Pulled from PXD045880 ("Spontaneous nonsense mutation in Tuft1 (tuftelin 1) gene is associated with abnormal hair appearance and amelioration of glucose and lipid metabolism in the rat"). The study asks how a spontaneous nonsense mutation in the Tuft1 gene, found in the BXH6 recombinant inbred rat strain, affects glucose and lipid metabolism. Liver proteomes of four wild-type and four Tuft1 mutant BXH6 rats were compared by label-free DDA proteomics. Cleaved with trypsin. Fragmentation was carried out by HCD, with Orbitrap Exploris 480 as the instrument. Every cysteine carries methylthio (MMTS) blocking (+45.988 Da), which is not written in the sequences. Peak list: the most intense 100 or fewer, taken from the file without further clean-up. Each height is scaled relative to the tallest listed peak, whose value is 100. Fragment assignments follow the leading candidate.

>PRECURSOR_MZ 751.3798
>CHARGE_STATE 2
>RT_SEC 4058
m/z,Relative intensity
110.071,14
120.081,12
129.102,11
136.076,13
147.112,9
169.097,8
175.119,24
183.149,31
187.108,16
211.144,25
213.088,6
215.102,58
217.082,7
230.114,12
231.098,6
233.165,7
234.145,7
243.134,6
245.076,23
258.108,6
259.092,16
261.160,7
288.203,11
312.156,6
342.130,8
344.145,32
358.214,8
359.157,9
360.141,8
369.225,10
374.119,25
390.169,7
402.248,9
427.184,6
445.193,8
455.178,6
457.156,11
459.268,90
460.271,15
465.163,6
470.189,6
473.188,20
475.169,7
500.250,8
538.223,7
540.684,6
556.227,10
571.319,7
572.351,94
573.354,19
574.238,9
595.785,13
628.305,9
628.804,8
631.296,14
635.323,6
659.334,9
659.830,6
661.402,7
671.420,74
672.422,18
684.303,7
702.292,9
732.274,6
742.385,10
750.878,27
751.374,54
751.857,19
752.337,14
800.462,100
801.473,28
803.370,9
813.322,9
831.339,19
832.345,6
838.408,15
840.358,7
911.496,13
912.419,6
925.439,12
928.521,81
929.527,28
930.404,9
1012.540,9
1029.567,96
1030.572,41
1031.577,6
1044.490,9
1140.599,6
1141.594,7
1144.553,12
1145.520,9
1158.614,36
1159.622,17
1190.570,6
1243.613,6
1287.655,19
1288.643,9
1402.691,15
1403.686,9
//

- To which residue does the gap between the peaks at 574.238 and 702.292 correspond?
  A gap of 128.054 fits glutamine (Q), residue mass 128.059.

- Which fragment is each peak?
  y1 (175.119) | a2 (187.108) | int. ET-H2O (213.088) | b2 (215.102) | int. DE-CO (217.082) | int. TQ (230.114) | int. ET (231.098) | int. DE (245.076) | int. QE (258.108) | int. EE (259.092) | y2 (288.203) | int. EET-H2O (342.130) | b3 (344.145) | int. ETQ (359.157) | int. EET (360.141) | int. DEE (374.119) | y3 (402.248) | a4 (445.193) | b4-H2O (455.178) | y4 (459.268) | y4 M+1 (460.271) | b4 (473.188) | int. DEET (475.169) | b5-H2O (556.227) | y5 (572.351) | y5 M+1 (573.354) | b5 (574.238) | y11-H2O²⁺ (635.323) | y6 (671.420) | y6 M+1 (672.422) | b6 (702.292) | precursor²⁺ (751.374) | y7 (800.462) | y7 M+1 (801.473) | b7-H2O (813.322) | b7 (831.339) | b7 M+1 (832.345) | y8-NH3 (911.496) | y8 (928.521) | y8 M+1 (929.527) | b8 (930.404) | y9-NH3 (1012.540) | y9 (1029.567) | y9 M+1 (1030.572) | y9 M+2 (1031.577) | y10-H2O (1140.599) | y10-NH3 (1141.594) | y10 (1158.614) | y10 M+1 (1159.622) | y11 (1287.655) | y12 (1402.691) | y12 M+1 (1403.686)

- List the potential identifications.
  1) VDEETQEVLGNLR 0.99

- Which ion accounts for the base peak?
  At m/z 800.462: y7, corresponding to the last 7 residues (EVLGNLR), charge 1+.

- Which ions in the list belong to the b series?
  b2, b3, b4, b5, b6, b7 and b8.